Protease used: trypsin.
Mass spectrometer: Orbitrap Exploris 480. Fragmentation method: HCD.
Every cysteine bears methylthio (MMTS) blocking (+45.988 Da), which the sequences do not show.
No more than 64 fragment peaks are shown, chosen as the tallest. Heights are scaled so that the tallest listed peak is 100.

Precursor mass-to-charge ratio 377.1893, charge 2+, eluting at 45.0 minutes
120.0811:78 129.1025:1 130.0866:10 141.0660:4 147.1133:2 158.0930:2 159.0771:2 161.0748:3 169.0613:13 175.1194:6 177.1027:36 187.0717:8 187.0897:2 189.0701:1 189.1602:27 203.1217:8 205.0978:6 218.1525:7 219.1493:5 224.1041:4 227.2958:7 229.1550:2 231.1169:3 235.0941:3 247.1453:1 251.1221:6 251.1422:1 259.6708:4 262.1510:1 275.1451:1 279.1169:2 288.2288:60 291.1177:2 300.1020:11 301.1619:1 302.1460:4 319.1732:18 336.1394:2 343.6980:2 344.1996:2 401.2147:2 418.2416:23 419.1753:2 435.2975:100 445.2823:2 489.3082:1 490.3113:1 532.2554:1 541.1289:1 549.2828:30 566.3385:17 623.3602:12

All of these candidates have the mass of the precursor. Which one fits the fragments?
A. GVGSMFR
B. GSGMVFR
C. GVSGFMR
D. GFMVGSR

GFMVGSR, choice D. In terms of matched b and y ions, the counts are 1 for A, 1 for B, 1 for C and 8 for D.

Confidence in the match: 98%
Explained peaks: 120.0811 (imm. F) | 177.1027 (a(2)) | 549.2828 (y(5)) | 418.2416 (y(4)) | 319.1732 (y(3)) | 175.1194 (y(1)) | 205.0978 (b(2)) | 302.1460 (y(3)-NH3) | 336.1394 (b(3)) | 158.0930 (y(1)-NH3) | 401.2147 (y(4)-NH3) | 187.0897 (b(2)-H2O) | 301.1619 (y(3)-H2O) | 275.1451 (y(5)^2+) | 532.2554 (y(5)-NH3) | 262.1510 (y(2))